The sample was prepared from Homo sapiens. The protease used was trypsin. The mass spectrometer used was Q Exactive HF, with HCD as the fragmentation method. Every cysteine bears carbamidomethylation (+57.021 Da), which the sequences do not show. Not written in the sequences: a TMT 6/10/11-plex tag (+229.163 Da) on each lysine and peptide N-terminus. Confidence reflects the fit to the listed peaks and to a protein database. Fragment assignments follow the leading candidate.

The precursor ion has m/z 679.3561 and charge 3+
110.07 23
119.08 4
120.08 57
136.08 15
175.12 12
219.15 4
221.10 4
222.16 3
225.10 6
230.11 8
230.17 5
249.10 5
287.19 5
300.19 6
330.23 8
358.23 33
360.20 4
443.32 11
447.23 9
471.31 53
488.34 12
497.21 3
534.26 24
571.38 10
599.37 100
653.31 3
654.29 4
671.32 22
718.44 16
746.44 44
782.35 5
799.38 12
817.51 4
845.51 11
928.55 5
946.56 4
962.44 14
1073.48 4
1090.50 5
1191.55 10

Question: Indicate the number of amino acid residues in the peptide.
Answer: A total of 16 residues.

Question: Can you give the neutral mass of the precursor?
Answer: Evaluating 3 × (m/z − 1.00728) gives 2035.046 Da.

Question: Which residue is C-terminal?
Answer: Arginine (R).

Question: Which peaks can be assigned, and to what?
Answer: 110.07 H immonium, 120.08 F immonium, 136.08 Y immonium, 175.12 y(1)+, 225.10 internal HS, 230.11 internal TQ, 230.17 tag ion, 287.19 b(1)+, 330.23 a(2)+, 358.23 b(2)+, 360.20 y(3)+, 443.32 a(3)+, 447.23 y(4)+, 471.31 b(3)+, 534.26 y(5)+, 571.38 a(4)+, 599.37 b(4)+, 653.31 y(6)-H2O+, 654.29 y(6)-NH3+, 671.32 y(6)+, 718.44 a(5)+, 746.44 b(5)+, 782.35 y(7)-NH3+, 799.38 y(7)+, 817.51 a(6)+, 845.51 b(6)+, 928.55 b(7)-H2O+, 946.56 b(7)+, 962.44 y(8)+, 1073.48 y(9)-NH3+, 1090.50 y(9)+, 1191.55 y(10)+

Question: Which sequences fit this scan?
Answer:
1. GAIQFVTQYQHSSGQR, near certain, 99%

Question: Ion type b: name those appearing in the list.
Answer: b1, b2, b3, b4, b5, b6 and b7.

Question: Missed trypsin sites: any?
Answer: None present.